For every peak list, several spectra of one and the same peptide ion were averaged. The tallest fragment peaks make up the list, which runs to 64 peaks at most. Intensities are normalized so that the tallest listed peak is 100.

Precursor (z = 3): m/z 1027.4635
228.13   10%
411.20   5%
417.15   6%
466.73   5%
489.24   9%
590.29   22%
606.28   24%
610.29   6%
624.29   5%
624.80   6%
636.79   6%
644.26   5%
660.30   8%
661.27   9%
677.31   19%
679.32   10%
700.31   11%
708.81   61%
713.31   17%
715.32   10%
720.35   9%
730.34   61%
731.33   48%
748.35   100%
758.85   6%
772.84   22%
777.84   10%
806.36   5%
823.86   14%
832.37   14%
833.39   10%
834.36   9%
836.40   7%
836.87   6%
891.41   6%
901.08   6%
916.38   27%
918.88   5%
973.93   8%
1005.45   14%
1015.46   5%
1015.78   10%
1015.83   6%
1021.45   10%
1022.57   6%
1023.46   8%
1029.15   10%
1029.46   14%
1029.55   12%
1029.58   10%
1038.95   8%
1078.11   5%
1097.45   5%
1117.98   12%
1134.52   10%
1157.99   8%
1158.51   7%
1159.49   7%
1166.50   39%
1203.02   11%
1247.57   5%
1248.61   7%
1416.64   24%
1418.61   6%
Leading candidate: NIFNTSAPGTMIC[Carbamidomethyl]Q[Deamidated]QPANENGDLEAC[Carbamidomethyl]VK
Posterior probability: 0.65
Not ruled out: NIFNTSAPGTMIC[Carbamidomethyl]QQ[Deamidated]PANENGDLEAC[Carbamidomethyl]VK - 0.30
The peaks do not settle the modification site.
Assignments (first sequence):
228.13   10% [b2]
411.20   5% [internal-QPAN]
417.15   6% [unknown]
466.73   5% [unknown]
489.24   9% [b4]
590.29   22% [b5]
606.28   24% [y5]
610.29   6% [unknown]
624.29   5% [unknown]
624.80   6% [unknown]
636.79   6% [unknown]
644.26   5% [unknown]
660.30   8% [unknown]
661.27   9% [unknown]
677.31   19% [b6]
679.32   10% [unknown]
700.31   11% [y13-NH3^2]
708.81   61% [y13^2]
713.31   17% [unknown]
715.32   10% [unknown]
720.35   9% [a7]
730.34   61% [b7-H2O]
731.33   48% [b7-NH3]
748.35   100% [b7]
758.85   6% [unknown]
772.84   22% [y14^2]
777.84   10% [unknown]
806.36   5% [unknown]
823.86   14% [unknown]
832.37   14% [unknown]
833.39   10% [unknown]
834.36   9% [unknown]
836.40   7% [unknown]
836.87   6% [unknown]
891.41   6% [y8]
901.08   6% [unknown]
916.38   27% [unknown]
918.88   5% [unknown]
973.93   8% [y17^2]
1005.45   14% [y9]
1015.46   5% [unknown]
1015.78   10% [unknown]
1015.83   6% [unknown]
1021.45   10% [prec-H2O^3]
1022.57   6% [unknown]
1023.46   8% [unknown]
1029.15   10% [unknown]
1029.46   14% [unknown]
1029.55   12% [unknown]
1029.58   10% [unknown]
1038.95   8% [unknown]
1078.11   5% [unknown]
1097.45   5% [unknown]
1117.98   12% [unknown]
1134.52   10% [b11]
1157.99   8% [y21-H2O^2]
1158.51   7% [y21-H2O^2 isotope]
1159.49   7% [unknown]
1166.50   39% [unknown]
1203.02   11% [unknown]
1247.57   5% [b12]
1248.61   7% [unknown]
1416.64   24% [y13]
1418.61   6% [y26-NH3^2]

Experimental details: The sample was sourced from Zea mays. Fragmentation was done with CID.